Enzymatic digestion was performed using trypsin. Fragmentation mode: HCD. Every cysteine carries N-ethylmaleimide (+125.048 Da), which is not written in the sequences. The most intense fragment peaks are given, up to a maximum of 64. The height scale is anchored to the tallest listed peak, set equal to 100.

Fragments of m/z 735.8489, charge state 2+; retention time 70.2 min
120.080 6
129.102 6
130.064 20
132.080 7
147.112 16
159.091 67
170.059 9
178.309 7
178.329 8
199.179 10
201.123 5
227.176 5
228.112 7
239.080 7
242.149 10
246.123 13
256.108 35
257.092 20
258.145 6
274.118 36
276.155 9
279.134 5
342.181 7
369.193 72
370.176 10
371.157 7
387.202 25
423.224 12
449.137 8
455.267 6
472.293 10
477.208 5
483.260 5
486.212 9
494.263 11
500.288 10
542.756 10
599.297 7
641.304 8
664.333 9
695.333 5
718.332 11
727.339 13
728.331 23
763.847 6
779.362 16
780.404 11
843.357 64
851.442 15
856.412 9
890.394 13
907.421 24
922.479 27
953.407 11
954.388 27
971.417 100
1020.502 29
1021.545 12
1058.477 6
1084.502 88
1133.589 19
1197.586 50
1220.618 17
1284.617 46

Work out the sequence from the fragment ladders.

Precursor m/z = 735.8489, charge = 2+, neutral mass = 1469.683 Da.

y series (read from the C-terminus; start 19.018, water plus a proton):
y1 147.112: +128.094 = K
y2 276.155: +129.043 = E
y3 423.224: +147.069 = F
y4 494.263: +71.039 = A
y5 641.304: +147.041 = M(+15.99)
y6 728.331: +87.027 = S
y7 843.357: +115.026 = D
y8 971.417: +128.060 = Q
y9 1084.502: +113.085 = L/I
y10 1197.586: +113.084 = L/I
y11 1284.617: +87.031 = S
Spacing between the final y ion and MH+: 186.07 = W

From the N-terminus, the b series, with one proton (1.007) as its origin:
b2 274.118: +273.111 = possibly S + W (order not shown)
b3 387.202: +113.084 = L/I
b4 500.288: +113.086 = L/I

With a calculated mass of 1469.686 Da, WSLLQDSM[Oxidation]AFEK is the matched peptide. The ladders do not distinguish L from I.

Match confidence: secure
Labelled peaks: [(120.08, "imm. F"), (129.10, "y1-18"), (147.11, "y1"), (159.09, "imm. W"), (199.18, "int. LL-28"), (201.12, "int. SL"), (227.18, "int. LL"), (242.15, "int. LQ"), (246.12, "a2"), (256.11, "b2-18"), (258.15, "y2-18"), (274.12, "b2"), (276.16, "y2"), (369.19, "b3-18"), (387.20, "b3"), (423.22, "y3"), (472.29, "a4"), (477.21, "y8-18^2"), (486.21, "y8^2"), (494.26, "y4"), (500.29, "b4"), (542.76, "y9^2"), (599.30, "y10^2"), (641.30, "y5"), (664.33, "y6-64"), (727.34, "parent-17^2"), (728.33, "y6"), (779.36, "y7-64"), (843.36, "y7"), (907.42, "y8-64"), (953.41, "y8-18"), (954.39, "y8-17"), (971.42, "y8"), (1020.50, "y9-64"), (1084.50, "y9"), (1133.59, "y10-64"), (1197.59, "y10"), (1220.62, "y11-64"), (1284.62, "y11")]